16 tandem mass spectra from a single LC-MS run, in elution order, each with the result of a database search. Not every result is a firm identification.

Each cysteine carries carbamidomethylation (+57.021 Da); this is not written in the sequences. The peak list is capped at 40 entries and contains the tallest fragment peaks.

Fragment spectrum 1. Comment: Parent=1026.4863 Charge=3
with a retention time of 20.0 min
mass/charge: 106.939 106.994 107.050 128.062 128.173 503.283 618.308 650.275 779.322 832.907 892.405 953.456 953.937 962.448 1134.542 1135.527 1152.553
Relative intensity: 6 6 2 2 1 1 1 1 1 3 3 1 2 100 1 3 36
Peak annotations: none
Best match: no reliable match
Observed mass: 3076.437 Da

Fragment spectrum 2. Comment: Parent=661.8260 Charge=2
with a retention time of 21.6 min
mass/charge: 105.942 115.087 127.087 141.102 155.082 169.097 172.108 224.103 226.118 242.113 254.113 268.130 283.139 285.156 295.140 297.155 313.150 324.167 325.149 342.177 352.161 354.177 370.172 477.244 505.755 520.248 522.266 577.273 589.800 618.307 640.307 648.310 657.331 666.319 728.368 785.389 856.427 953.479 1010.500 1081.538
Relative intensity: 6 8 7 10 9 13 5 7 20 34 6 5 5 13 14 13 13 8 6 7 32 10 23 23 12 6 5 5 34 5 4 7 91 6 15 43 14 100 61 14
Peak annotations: none
Best match: no confident match
Observed mass: 1321.637 Da

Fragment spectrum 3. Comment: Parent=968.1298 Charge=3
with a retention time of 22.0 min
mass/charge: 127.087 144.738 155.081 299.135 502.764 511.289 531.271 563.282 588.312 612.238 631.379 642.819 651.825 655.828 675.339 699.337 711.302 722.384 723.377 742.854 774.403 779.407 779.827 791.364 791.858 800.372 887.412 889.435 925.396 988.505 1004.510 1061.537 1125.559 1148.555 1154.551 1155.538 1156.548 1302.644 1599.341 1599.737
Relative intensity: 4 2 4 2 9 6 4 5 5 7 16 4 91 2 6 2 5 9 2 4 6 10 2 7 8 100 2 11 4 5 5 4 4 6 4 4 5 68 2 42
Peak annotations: none
Best match: not identified
Observed mass: 2901.368 Da

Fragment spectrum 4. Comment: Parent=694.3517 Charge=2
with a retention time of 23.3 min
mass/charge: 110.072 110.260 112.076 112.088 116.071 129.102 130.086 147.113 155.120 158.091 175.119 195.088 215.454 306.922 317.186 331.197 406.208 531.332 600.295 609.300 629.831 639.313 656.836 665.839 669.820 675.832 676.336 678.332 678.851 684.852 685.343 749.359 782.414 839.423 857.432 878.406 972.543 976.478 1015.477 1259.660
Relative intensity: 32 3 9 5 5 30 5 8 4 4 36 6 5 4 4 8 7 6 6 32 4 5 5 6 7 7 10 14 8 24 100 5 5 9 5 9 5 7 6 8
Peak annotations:
147.113 y1 +K
317.186 y3 +GP(ox)
685.343 y7
782.414 y8 +P
839.423 y9 +G
976.478 y10 +H
609.300 y13^2 +P(ox)GA
665.839 y14^2 +L
129.102 y1-H2O
130.086 y1-NH3
600.295 y13-H2O^2
656.836 y14-H2O^2
195.088 HG internal
110.072 imm H
Best match: GLP(ox)GAHGPP(ox)GPTGP(ox)K
Confidence: 45%
Close rivals: GLP(ox)GAHGPPGP(ox)TGP(ox)K - 20%; GLP(ox)GAHGPP(ox)GP(ox)TGPK - 5%; another sequence or form - 30%
Observed mass: 1386.689 Da

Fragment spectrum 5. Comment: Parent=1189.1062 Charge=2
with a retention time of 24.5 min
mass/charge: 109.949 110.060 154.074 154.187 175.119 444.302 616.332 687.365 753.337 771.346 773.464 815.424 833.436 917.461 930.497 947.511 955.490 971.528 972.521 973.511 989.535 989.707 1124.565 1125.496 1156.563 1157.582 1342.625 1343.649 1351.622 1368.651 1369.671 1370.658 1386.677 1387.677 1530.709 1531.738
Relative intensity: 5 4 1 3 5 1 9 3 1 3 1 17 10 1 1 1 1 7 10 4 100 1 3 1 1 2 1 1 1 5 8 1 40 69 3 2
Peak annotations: none
Best match: no peptide assigned
Observed mass: 2376.198 Da

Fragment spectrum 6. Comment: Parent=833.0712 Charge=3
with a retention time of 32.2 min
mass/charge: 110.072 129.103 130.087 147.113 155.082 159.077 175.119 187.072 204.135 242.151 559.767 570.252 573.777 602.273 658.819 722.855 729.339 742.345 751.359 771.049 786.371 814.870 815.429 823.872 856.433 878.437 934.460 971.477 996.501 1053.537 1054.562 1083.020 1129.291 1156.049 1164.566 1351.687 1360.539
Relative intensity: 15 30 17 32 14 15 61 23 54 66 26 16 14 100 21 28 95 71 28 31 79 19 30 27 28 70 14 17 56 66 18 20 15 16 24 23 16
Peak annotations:
147.113 y1 +K
204.135 y2 +G
729.339 y7
786.371 y8 +G
996.501 y10 +PI
1053.537 y11 +G
1351.687 y14 +GIQ
878.437 y18^2
971.477 y20^2 +GE
1156.049 y24^2
771.049 y24^3
187.072 b2 +GE
742.345 b8
602.273 b13^2
658.819 b14^2 +I
722.855 b15^2 +Q
751.359 b16^2 +G
856.433 b18^2 +PI
1083.020 b23^2
129.103 y1-H2O
130.087 y1-NH3
1164.566 y12-NH3
934.460 y19-NH3^2
159.077 a2
155.082 GP internal
242.151 P(ox)K internal
110.072 imm H
Best match: GEAGP(ox)KGEP(ox)GPHGIQGPIGPP(ox)GEEGK
Confidence: 65%
Close rivals: another sequence or form - 35%
Observed mass: 2496.192 Da

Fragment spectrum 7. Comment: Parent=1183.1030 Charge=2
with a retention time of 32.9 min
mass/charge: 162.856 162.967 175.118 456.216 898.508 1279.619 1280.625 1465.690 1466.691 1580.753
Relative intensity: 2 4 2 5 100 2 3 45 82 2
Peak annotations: none
Best match: not identified
Observed mass: 2364.191 Da

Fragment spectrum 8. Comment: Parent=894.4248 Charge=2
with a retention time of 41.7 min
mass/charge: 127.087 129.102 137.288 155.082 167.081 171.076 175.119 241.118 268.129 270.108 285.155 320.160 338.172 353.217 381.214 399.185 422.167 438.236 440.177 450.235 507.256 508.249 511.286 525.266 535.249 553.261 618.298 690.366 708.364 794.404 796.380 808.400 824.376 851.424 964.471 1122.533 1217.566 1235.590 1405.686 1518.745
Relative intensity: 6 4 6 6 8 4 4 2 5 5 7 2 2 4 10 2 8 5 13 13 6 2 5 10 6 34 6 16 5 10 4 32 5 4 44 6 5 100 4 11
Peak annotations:
511.286 y5
794.404 y8 +P(ox)P(ox)G
851.424 y9 +G
964.471 y10 +P(ox)
1122.533 y12 +GT
1235.590 y13 +P(ox)
618.298 y13^2
1405.686 y15 +GL
1518.745 y16 +P(ox)
808.400 y17^2 +P
270.108 b3 +DGP
440.177 b5 +P(ox)G
553.261 b6 +L
824.376 b9 +P(ox)GT
129.102 y1-H2O
422.167 b5-H2O
535.249 b6-H2O
525.266 a6
796.380 a9
127.087 GP-CO internal
155.082 GP internal
171.076 P(ox)G internal
268.129 GPP(ox) internal
381.214 PP(ox)GL internal
Best match: DGPP(ox)GLP(ox)GTP(ox)GP(ox)P(ox)GPP(ox)GPK
Confidence: 60%
Close rivals: DGPP(ox)GLP(ox)GTP(ox)GP(ox)P(ox)GP(ox)PGPK - 5%; another sequence or form - 35%
Observed mass: 1786.835 Da

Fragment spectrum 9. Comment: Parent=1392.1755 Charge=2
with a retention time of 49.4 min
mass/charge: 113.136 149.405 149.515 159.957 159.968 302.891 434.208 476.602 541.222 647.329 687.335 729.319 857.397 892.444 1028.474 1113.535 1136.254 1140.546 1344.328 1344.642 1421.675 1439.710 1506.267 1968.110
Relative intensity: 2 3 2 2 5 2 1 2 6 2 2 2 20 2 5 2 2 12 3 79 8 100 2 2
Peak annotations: none
Best match: not identified
Observed mass: 2782.336 Da

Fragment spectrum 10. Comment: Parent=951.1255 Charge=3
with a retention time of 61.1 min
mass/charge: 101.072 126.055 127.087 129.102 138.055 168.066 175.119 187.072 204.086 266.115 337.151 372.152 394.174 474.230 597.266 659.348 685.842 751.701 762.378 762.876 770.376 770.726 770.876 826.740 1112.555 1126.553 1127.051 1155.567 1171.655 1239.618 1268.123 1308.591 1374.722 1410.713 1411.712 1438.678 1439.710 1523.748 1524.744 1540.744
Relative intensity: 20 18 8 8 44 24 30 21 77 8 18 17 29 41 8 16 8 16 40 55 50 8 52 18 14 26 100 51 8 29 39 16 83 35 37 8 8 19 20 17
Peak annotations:
1524.744 y12
762.876 y12^2
1126.553 y19^2
826.740 y21^3 +PE
1155.567 b20^2
129.102 y1-H2O
101.072 imm Q
Best match: MKNPEAQQDVSVSQGFRM(ox)LFYTMK
Confidence: 35%
Close rivals: another sequence or form - 65%
Observed mass: 2850.355 Da

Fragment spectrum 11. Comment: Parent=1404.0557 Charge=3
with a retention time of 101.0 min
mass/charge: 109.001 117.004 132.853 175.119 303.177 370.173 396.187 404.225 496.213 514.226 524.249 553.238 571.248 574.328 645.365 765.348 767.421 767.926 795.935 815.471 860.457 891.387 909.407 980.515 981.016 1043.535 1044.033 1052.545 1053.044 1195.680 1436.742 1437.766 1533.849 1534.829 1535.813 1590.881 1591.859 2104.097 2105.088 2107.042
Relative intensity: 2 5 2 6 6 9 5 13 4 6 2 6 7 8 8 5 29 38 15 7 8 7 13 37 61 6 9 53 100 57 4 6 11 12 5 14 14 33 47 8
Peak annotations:
767.421 y6
2104.097 b20
1052.545 b20^2
370.173 b4-H2O
1043.535 b20-H2O^2
1044.033 b20-NH3^2
1053.044 b20^2+i
2105.088 b20+i
Best match: DGKSRGIGTVTFEQSIEAVQAISMFNGQLLFDRPMHVK with an M+3 precursor
Confidence: 40%
Close rivals: DGKSRGIGTVTFEQSIEAVQAISMFN(deam)GQLLFDRPMHVK with an M+2 precursor - 15%; another sequence or form - 45%
Observed mass: 4209.145 Da (M+3 peak)

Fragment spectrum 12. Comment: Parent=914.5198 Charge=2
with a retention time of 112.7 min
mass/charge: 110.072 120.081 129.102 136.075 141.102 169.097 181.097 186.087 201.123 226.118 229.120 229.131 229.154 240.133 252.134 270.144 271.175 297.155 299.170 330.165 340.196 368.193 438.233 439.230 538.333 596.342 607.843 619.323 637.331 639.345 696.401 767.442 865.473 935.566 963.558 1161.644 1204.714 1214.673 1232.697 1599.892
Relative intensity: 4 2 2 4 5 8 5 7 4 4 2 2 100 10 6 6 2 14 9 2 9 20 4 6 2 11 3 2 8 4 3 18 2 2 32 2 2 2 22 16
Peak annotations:
229.154 y2 +PL
596.342 y7
865.473 y10 +PTA
538.333 b6
696.401 b8 +SA
767.442 b9 +A
963.558 b11 +PV
1161.644 b13 +PT
1232.697 b14 +A
1599.892 b19
1214.673 b14-H2O
607.843 b14-H2O^2
935.566 a11
141.102 PA-CO internal
169.097 PA internal
201.123 LS internal
226.118 GAP internal
240.133 PAA internal
252.134 PTA-H2O internal
270.144 PTA internal
297.155 PAAG internal
368.193 PAAGA internal
438.233 PTAPA internal
Best match: KPAAGLSAAPVPTAPAAGAPL
Confidence: 90%
PTMs: none | Calculated monoisotopic mass: 1827.0254 Da | Error: -0.2 ppm | Cleavages seen: 7 of 20 | Organism: Homo sapiens | Observed mass: 1827.025 Da | Cleavage: one end was not made by the enzyme | Residues whose order the peaks leave open: K1-L6, S7-A8, P10-V11, P12-T13, P15-A19, P20-L21

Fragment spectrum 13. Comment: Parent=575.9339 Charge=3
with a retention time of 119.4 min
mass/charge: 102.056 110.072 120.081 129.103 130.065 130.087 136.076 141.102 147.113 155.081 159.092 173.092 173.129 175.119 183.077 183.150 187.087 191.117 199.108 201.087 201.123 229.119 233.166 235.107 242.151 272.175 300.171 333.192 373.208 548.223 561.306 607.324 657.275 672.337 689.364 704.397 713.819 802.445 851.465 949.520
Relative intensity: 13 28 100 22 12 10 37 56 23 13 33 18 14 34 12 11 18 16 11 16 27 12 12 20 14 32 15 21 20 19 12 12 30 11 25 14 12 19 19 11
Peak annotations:
175.119 y1 +R
657.275 y12^2
713.819 y13^2 +L
102.056 imm E
120.081 imm F
Best match: NALLGFSGNCIGCGER with an M+1 precursor
Confidence: 45%
Close rivals: another sequence or form - 55%
Observed mass: 1724.780 Da (M+1 peak)

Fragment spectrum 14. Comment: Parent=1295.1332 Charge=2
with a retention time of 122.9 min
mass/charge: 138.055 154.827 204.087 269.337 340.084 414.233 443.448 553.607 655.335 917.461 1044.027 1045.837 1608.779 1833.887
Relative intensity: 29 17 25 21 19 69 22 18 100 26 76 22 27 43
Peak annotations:
414.233 y4
655.335 y7 +P(ox)GA
1608.779 y18
1833.887 y21 +GPA
917.461 y21^2
1044.027 y24^2 +GPV
Best match: GSDGSVGPVGPAGPIGSAGPP(ox)GFP(ox)GAP(ox)GPK
Confidence: 30%
Close rivals: another sequence or form - 70%
Observed mass: 2588.252 Da

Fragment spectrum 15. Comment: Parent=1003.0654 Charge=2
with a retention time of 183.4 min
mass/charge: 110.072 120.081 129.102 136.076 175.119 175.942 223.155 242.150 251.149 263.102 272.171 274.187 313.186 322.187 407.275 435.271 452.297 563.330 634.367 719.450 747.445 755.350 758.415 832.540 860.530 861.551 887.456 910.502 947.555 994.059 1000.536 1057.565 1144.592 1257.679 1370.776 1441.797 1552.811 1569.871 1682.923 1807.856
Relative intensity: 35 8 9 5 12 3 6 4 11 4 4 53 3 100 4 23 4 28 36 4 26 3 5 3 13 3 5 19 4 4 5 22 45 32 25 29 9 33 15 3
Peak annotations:
175.119 y1 +R
322.187 y2 +F
435.271 y3 +L
242.150 b2 +LQ
313.186 b3 +A
1682.923 b16
1552.811 b15-NH3
110.072 imm H
120.081 imm F
Best match: LQAKRDPSPVSGPVHLFR with an M+1 precursor
Confidence: 40%
Close rivals: another sequence or form - 60%
Observed mass: 2004.116 Da (M+1 peak)

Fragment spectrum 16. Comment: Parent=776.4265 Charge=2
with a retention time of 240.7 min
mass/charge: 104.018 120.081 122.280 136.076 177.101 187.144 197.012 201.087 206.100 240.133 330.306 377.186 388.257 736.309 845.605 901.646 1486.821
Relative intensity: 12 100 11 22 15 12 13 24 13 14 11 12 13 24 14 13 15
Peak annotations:
201.087 b2 +EA
736.309 b7
136.076 imm Y
Best match: EAYGDISERKLLR with an M+2 precursor
Confidence: 35%
Close rivals: another sequence or form - 65%
Observed mass: 1550.838 Da (M+2 peak)

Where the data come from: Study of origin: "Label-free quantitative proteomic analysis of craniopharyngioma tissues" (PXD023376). Organism of origin: Homo sapiens. Label-free proteomic comparison of the two craniopharyngioma subtypes, adamantinomatous (ACP) and papillary (PCP), using frozen tumor tissue. Six ACP and six PCP tumors were each analysed by single-run LC-MS/MS to find subtype-associated protein changes. Experimental condition: material: tumor tissue; clinical group: papillary craniopharyngioma. The enzyme used for digestion was trypsin. The instrument was Q Exactive Plus, and the fragmentation method was HCD.